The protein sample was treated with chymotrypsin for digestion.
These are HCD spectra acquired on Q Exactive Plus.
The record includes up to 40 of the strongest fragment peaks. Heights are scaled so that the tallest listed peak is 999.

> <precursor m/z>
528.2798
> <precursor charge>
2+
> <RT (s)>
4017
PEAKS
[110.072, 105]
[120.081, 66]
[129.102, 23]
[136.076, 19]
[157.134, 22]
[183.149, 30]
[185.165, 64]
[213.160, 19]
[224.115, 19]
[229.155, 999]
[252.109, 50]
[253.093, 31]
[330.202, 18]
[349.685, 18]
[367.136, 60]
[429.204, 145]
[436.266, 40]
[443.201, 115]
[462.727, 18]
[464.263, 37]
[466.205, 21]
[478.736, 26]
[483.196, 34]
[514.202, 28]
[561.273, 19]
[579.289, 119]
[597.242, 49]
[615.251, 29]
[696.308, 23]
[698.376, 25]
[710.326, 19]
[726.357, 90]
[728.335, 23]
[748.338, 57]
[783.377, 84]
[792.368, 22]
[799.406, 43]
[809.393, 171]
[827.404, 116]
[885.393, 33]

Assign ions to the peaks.
y(2)+ +PL 229.155; y(3)+ +T 330.202; b(2)+ +LV 213.160; b(4)+ +NH 464.263; b(5)+ +D 579.289; b(6)+ +F 726.357; b(7)+ +T 827.404; b(8)++ +P 462.727; b(5)-H2O+ 561.273; b(7)-H2O+ 809.393; a(2)+ 185.165; a(4)+ 436.266; a(7)+ 799.406; NH-CO internal 224.115; NH internal 252.109; HD internal 253.093; NHD internal 367.136; VNHD internal 466.205; NHDF internal 514.202; imm(H) 110.072; imm(F) 120.081

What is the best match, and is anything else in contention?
{"LVNHDFTPL": "very high, 99%"}

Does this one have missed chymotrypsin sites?
missed=2; after L1 and F6.

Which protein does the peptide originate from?
ER lumen protein-retaining receptor 1 (KDELR1, P24390), residues 108 to 116.

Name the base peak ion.
m/z 229.155 = y(2)+; the last 2 residues (PL), charge 1+.